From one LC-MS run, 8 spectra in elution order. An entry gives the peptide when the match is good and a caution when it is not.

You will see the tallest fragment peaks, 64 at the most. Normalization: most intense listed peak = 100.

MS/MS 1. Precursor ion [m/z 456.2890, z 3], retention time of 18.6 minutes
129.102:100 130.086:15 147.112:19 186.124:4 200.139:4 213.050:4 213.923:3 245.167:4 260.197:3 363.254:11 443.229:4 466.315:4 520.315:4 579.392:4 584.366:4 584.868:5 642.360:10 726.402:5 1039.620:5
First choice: AKKAQDVRPIIK [0.90]
Chemical formula: C61H111N19O16; Precursor mass error: -0.3 ppm; Cleavages seen: 5 of 11; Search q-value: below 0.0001; Measured neutral mass: 1365.845 Da
Marked peaks: 129.102 y1-H2O, 147.112 y1, 130.086 y1-NH3, 363.254 y6++, 642.360 b6, 1039.620 y9, 584.868 y10++ M+1, 466.315 int. VRPI, 520.315 y9++, 584.366 y10++, 200.139 b2, 260.197 y2

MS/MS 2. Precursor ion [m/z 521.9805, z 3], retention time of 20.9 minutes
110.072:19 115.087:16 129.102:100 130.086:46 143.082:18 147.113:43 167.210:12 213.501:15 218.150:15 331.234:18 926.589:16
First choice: AATEHKGKPTVILAK [0.90]
Chemical formula: C70H122N20O20; Precursor mass error: +3.3 ppm; Cleavages seen: 4 of 14; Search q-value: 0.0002; Measured neutral mass: 1562.920 Da
Marked peaks: 129.102 y1-H2O, 130.086 y1-NH3, 147.113 y1, 110.072 imm H, 143.082 b2, 331.234 y3, 115.087 a2, 218.150 y2

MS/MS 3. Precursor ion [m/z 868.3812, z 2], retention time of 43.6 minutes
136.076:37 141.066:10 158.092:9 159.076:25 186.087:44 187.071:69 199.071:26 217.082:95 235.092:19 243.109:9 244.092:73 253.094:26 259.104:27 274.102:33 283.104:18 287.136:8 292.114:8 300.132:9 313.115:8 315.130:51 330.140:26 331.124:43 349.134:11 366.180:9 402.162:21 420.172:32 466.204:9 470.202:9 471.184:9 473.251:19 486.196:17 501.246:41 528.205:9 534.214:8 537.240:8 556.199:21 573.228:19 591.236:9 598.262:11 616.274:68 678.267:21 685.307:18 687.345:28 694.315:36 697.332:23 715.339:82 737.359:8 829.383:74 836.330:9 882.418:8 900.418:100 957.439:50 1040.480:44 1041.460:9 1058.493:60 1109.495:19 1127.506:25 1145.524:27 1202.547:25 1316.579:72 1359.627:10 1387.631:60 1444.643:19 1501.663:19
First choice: YSLHDVNAGTSGNAGGES [0.99]
Chemical formula: C70H106N22O30; Precursor mass error: +1.9 ppm; Cleavages seen: 13 of 17; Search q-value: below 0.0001; Measured neutral mass: 1734.748 Da
Marked peaks: 900.418 b8, 217.082 y2-H2O, 715.339 b6, 829.383 b7, 244.092 int. GGE, 1316.579 b13, 187.071 int. GE, 616.274 b5, 1058.493 b10, 1387.631 b14, 315.130 int. AGGE, 957.439 b9, 186.087 int. NA, 1040.480 b10-H2O, 331.124 y4-H2O, 501.246 b4, 136.076 imm Y, 694.315 b14++, 274.102 y3-H2O, 420.172 y5, 687.345 a6, 1145.524 b11, 259.104 int. SGN, 253.094 int. HD, 330.140 int. SGNA, 1202.547 b12, 1127.506 b11-H2O, 159.076 int. GT, 697.332 b6-H2O, 678.267 y8, 402.162 y5-H2O, 473.251 a4, 1444.643 b15, 573.228 y7-H2O, 235.092 y2, 1501.663 b16, 685.307 b14-H2O++, 349.134 y4, 598.262 b5-H2O, 141.066 int. GT-H2O, 1359.627 a14, 836.330 y10, 591.236 y7, 300.132 int. GNAG, 1041.460 b10-NH3, 466.204 int. HDVN, 243.109 int. NAG, 158.092 int. NA-CO, 292.114 y3, 534.214 y6, 882.418 b8-H2O

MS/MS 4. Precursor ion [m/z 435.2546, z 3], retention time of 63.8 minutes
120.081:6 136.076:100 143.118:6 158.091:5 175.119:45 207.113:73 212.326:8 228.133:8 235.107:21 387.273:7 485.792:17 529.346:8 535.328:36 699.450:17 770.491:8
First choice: AYVQAIRDIVR [0.90]
Chemical formula: C58H98N18O16; Precursor mass error: +0.9 ppm; Cleavages seen: 4 of 10; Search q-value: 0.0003; Protein: Aspartyl/glutamyl-tRNA(Asn/Gln) amidotransferase subunit B (gatB, A0AAJ5VEL0); Measured neutral mass: 1302.742 Da
Marked peaks: 136.076 imm Y, 207.113 a2, 175.119 y1, 535.328 y9++, 235.107 b2, 485.792 y8++, 228.133 int. VQ, 387.273 y3, 158.091 y1-NH3

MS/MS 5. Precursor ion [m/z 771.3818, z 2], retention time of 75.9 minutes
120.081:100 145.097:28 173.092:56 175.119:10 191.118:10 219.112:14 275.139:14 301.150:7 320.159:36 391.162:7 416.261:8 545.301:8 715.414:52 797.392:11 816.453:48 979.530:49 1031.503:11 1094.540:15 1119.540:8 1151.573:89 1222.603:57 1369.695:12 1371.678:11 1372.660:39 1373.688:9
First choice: TAFAGDYTGLEIQR [0.99]
Chemical formula: C68H104N18O23; Precursor mass error: -2.0 ppm; Cleavages seen: 10 of 13; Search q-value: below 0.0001; Measured neutral mass: 1540.749 Da
Marked peaks: 120.081 imm F, 1151.573 y10, 1222.603 y11, 173.092 b2, 715.414 y6, 979.530 y8, 816.453 y7, 320.159 b3, 145.097 a2, 1094.540 y9, 219.112 int. AF, 1369.695 y12, 191.118 int. AF-CO, 175.119 y1, 545.301 y4, 416.261 y3, 391.162 int. FAGD

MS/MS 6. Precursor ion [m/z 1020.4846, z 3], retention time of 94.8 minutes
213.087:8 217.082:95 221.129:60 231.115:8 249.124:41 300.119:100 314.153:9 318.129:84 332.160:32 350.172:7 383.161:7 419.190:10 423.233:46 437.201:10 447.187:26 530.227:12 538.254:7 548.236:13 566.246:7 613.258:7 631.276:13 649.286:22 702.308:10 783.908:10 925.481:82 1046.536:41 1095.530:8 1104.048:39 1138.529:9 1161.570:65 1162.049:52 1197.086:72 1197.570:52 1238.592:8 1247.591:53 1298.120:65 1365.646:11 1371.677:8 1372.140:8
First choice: SETFTTADDNQPSVAIQVFQGERDFTR [0.90]
Chemical formula: C131H199N37O48; Precursor mass error: +1.7 ppm; Cleavages seen: 12 of 26; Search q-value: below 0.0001; Measured neutral mass: 3058.432 Da
Marked peaks: 300.119 b3-H2O, 217.082 b2, 318.129 b3, 925.481 y16++, 1197.086 y21++, 1161.570 y20++, 1298.120 y23++, 221.129 int. TF-CO, 1247.591 y22++, 423.233 y3, 1046.536 y18++, 249.124 int. TF, 1104.048 y19++, 332.160 int. TFT-H2O, 447.187 b4-H2O, 649.286 b6-H2O, 548.236 b5-H2O, 1365.646 y11-NH3, 783.908 y13++, 1138.529 y9-NH3, 1371.677 y24++, 1238.592 y22-H2O++, 1095.530 y19-NH3++, 231.115 int. TF-H2O, 566.246 b5, 538.254 y4, 350.172 int. TFT

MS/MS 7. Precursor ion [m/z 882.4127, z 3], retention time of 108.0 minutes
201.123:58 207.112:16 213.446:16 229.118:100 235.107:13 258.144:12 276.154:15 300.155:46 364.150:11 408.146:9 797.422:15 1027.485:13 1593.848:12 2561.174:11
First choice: VEAYEDETDPFDAFRITEQIEK [0.60]
Measured neutral mass: 2644.216 Da
Marked peaks: 229.118 b2, 201.123 a2, 300.155 b3, 207.112 int. AY-CO, 276.154 y2, 797.422 y13++, 235.107 int. AY, 1027.485 y17++, 258.144 y2-H2O, 364.150 int. EAY

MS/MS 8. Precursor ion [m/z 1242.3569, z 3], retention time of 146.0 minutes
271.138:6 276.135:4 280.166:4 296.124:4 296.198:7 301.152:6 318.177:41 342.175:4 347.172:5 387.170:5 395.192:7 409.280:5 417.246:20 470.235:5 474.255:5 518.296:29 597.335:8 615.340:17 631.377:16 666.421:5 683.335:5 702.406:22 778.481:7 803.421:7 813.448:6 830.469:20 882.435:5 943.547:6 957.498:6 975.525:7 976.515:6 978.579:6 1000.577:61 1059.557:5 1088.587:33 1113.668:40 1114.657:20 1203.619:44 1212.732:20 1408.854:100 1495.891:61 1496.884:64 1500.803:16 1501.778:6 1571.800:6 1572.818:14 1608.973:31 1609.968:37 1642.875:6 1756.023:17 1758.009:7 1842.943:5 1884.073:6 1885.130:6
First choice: SKAQTVSTTAIDPTVAAGAAQFLSPVVLGLQALTVNGK [0.99]
Chemical formula: C165H278N44O53; Precursor mass error: +2.1 ppm; Cleavages seen: 23 of 37; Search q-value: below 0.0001; Protein: DNA starvation/stationary phase protection protein (NMQ05_09340, A0ACD4B1F5); Measured neutral mass: 3724.049 Da
Marked peaks: 1408.854 y14, 1496.884 y15 M+1, 1495.891 y15, 1000.577 y10, 1203.619 b12, 318.177 y3, 1113.668 y11, 1609.968 y16 M+1, 1088.587 b11, 1608.973 y16, 518.296 y5, 702.406 y7, 1212.732 y12, 417.246 y4, 830.469 y8, 1756.023 y17, 615.340 b6, 631.377 y6, 1500.803 b15, 597.335 b6-H2O, 296.198 int. PVV, 803.421 b8, 975.525 b10, 1642.875 b17, 1884.073 y18, 813.448 y8-NH3, 957.498 b10-H2O, 271.138 int. AAQ, 976.515 b21-H2O++, 301.152 y3-NH3, 1571.800 b16, 943.547 y9, 347.172 int. AQF, 409.280 int. PVVL, 276.135 int. QF

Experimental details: Taxonomy: Microbacterium sp. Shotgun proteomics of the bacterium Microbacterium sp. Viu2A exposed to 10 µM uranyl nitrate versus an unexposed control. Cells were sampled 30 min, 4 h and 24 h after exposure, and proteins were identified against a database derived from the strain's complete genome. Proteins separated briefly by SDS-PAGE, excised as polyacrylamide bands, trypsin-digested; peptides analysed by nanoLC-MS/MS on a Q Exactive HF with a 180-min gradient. The sample: strain: Viu2A. Proteolytic enzyme: trypsin. Data were collected on Q Exactive HF.